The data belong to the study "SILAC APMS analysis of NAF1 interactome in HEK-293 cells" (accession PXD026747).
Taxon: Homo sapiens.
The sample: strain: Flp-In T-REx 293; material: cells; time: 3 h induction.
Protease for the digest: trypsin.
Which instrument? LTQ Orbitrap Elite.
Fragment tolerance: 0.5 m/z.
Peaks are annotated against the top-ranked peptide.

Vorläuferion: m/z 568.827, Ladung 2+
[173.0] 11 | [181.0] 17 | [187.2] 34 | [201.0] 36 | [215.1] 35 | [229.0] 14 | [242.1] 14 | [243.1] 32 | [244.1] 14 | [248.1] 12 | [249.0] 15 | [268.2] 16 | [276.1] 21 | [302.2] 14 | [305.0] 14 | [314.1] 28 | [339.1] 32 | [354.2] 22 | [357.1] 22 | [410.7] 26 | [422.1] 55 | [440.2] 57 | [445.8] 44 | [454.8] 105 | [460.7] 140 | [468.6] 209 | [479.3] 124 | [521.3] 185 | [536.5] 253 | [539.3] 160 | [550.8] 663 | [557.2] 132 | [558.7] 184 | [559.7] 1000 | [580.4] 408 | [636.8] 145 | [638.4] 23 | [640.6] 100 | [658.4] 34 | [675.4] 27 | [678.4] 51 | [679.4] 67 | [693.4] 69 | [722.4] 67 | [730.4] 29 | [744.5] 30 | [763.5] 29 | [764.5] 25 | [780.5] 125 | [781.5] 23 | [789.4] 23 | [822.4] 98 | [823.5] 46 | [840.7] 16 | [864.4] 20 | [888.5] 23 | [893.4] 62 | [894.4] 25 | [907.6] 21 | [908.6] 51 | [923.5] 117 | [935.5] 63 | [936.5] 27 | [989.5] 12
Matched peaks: 559.7 (p-H2O^2), 580.4 (y5), 539.3 (b5-H2O), 557.2 (b5), 780.5 (y7), 479.3 (y4), 454.8 (y8^2), 679.4 (y6), 440.2 (b4-H2O), 908.6 (y8), 658.4 (b6), 339.1 (b3-H2O), 763.5 (y7-NH3), 781.5 (y7 M+1), 357.1 (b3), 989.5 (y9-H2O)
Suggested sequence: EVQTVTSIQK(+4.03) [high]
PTMs: a SILAC label on K10
Elemental formula: C48H81[2H]4N13O18
Bonds covered: 5 of 9
Protein: Ribosome quality control complex subunit NEMF (NEMF, O60524)
Protein positions: 511-520
Measured neutral mass: 1135.639 Da